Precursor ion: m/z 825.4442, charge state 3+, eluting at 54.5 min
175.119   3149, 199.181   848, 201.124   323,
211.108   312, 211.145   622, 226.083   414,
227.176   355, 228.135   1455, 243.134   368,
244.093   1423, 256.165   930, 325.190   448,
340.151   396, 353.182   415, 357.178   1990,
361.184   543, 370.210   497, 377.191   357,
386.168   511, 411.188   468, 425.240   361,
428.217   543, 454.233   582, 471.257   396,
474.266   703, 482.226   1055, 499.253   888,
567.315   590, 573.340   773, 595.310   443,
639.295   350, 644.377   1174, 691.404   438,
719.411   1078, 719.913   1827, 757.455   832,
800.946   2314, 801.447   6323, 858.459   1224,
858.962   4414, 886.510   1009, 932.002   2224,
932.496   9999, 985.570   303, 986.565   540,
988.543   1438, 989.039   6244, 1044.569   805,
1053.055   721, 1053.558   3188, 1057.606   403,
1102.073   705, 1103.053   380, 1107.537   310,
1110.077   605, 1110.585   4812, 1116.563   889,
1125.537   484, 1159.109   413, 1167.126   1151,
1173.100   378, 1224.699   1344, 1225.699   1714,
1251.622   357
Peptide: AALNELFDYGRPAAVELAVLADR - near certain
PTMs: none
Elemental formula: C111H176N30O34
Monoisotopic mass: 2473.2965 Da
Precursor error: +5.8 ppm
Matched intensity: 37%
Bond coverage: 16 of 22
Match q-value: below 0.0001
Precursor neutral mass: 2473.311 Da
Residues whose order the peaks leave open: A1-L3, G10-R11, P12-A14, A21-D22
Labelled peaks:
mz,ion
175.119,y1
256.165,b3
353.182,b4-17
357.178,internal LNE
361.184,y3
370.210,b4
377.191,internal YGR
428.217,internal ALNE
471.257,a5
474.266,y4
482.226,b5-17
499.253,b5
573.340,y5
595.310,b6-17
644.377,y6
719.411,y14^2
719.913,y14^2+i
757.455,y7
800.946,y15^2
858.459,y16^2
886.510,y8
932.002,y17^2
985.570,y9
988.543,y18^2
1053.055,y19^2
1110.077,y20^2
1224.699,y12
1225.699,y12+i

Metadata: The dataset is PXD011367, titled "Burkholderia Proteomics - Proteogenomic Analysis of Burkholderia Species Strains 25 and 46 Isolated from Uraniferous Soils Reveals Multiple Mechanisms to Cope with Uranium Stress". This sample is of Burkholderia sp. H5.7(2011) origin. The sample: strain: SRS-46; genome: SAMN08567954; material: cells; treatment: untreated (no uranium); dose: 0 µM uranium; time: 1 day; medium: 4 M medium with 0.04% yeast extract. Cleaved with trypsin. The spectra were recorded on Q Exactive.